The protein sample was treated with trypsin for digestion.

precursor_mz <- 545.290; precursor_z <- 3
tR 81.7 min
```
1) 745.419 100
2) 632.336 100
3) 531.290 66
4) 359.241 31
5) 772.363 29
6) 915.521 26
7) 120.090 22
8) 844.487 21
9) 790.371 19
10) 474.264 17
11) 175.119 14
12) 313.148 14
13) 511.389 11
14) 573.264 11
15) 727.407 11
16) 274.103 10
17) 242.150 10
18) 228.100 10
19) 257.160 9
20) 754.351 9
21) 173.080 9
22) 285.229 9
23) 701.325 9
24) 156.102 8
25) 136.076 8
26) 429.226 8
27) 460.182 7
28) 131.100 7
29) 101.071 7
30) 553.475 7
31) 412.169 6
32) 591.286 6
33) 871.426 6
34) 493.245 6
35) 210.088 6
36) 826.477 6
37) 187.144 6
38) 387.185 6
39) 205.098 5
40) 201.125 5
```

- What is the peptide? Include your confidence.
  DGTGFLQAVLTGDLAR
Conf.: secure, 99%

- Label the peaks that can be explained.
  175.119 (y1 +R) | 359.241 (y3 +LA) | 474.264 (y4 +D) | 531.290 (y5 +G) | 632.336 (y6 +T) | 745.419 (y7 +L) | 844.487 (y8 +V) | 915.521 (y9 +A) | 274.103 (b3 +DGT) | 790.371 (b8) | 727.407 (y7-H2O) | 826.477 (y8-H2O) | 460.182 (b5-H2O) | 573.264 (b6-H2O) | 701.325 (b7-H2O) | 772.363 (b8-H2O) | 871.426 (b9-H2O) | 205.098 (internal GF) | 242.150 (internal LQ) | 387.185 (internal LTGD) | 101.071 (Imm-Q)

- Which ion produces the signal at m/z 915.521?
  What appears at m/z 915.521 is y9, namely the last 9 residues (AVLTGDLAR), charge 1+.

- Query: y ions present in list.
  y1, y3, y4, y5, y6, y7, y8 and y9.

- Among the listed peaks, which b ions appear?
  b3 and b8.